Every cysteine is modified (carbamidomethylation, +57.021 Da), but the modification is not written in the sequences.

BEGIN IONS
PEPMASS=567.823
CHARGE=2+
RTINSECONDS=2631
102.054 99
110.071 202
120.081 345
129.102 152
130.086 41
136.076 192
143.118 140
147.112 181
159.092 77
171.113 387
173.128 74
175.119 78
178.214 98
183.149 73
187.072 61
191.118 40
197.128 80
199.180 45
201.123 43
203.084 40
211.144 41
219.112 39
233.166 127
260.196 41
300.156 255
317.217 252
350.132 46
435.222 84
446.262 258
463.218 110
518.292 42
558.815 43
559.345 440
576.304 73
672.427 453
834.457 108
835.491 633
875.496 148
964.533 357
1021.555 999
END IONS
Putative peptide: WIYLLWQI, tentative / GLEYIVRVW, speculative
Another sequence also explains some of the peaks.
Precursor neutral mass: 1133.631 Da
Identified fragments for the leading candidate: 136.08 = immonium Y, 159.09 = immonium W, 435.22 = a3+, 446.26 = y3+, 463.22 = b3+, 558.82 = p-H2O++, 559.35 = y4+, 576.30 = b4+, 672.43 = y5+, 835.49 = y6+, 875.50 = b6+

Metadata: Experimental condition: run type: standard; material: synthetic tryptic peptide pool. MS2 spectra: HCD, acquired on Orbitrap Fusion ETD. Origin: chemical peptide synthesis.